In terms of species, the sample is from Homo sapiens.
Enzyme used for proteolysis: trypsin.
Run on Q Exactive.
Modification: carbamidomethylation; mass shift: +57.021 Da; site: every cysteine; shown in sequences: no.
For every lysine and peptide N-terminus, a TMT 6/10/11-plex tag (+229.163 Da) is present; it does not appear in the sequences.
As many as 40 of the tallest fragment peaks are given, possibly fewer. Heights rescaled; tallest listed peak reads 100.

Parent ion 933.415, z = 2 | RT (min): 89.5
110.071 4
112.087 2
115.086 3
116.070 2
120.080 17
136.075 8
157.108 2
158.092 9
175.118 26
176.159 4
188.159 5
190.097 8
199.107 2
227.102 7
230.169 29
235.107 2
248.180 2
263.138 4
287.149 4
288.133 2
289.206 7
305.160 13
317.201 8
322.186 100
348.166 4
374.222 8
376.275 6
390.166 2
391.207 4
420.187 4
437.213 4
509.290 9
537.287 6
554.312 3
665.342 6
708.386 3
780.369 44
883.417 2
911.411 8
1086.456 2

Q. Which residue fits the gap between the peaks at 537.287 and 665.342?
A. The residue mass of glutamine (Q) is 128.059, which matches the gap of 128.055.

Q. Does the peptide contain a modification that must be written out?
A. Affirmative: deamidation on N11.

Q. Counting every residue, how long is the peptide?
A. The peptide is 13 residues long.

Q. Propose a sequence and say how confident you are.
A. SGYQDMPEYEN(deam)FR (99%)

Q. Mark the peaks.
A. 112.087: Imm-R-17; 120.080: Imm-F; 136.075: Imm-Y; 157.108: y1-18; 158.092: y1-17; 175.118: y1; 199.107: PE-28 internal; 227.102: PE internal; 230.169: tag ion; 289.206: a1; 305.160: y2-17; 317.201: b1; 322.186: y2; 374.222: b2; 390.166: PEY internal; 420.187: y3-17; 437.213: y3; 509.290: a3; 537.287: b3; 665.342: b4; 780.369: b5; 883.417: a6; 911.411: b6; 1086.456: y8